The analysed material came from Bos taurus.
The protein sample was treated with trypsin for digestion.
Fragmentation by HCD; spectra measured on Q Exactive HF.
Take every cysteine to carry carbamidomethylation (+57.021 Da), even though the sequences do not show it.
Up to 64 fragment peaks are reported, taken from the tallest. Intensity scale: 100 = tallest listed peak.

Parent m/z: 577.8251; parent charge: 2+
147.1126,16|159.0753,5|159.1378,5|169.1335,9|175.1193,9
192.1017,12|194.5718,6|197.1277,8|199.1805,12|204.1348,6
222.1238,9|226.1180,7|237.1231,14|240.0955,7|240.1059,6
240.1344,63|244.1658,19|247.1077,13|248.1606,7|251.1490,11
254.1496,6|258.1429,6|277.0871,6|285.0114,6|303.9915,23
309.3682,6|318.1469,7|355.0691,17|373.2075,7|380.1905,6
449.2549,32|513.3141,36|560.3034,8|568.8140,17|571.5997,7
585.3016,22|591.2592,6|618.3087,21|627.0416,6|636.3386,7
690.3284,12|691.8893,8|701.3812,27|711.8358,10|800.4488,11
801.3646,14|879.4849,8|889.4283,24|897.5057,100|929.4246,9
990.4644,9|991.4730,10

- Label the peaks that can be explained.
  * 147.1126 = y1
* 159.0753 = int GT
* 169.1335 = int PV-CO
* 197.1277 = int PV
* 240.1344 = b2-H2O
* 244.1658 = y2
* 254.1496 = int PVG
* 258.1429 = b2
* 449.2549 = y9++
* 568.8140 = prec-H2O++
* 701.3812 = y7
* 800.4488 = y8
* 879.4849 = y9-H2O
* 897.5057 = y9

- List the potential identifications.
  EKPVGELGTPK
Probability correct: 99%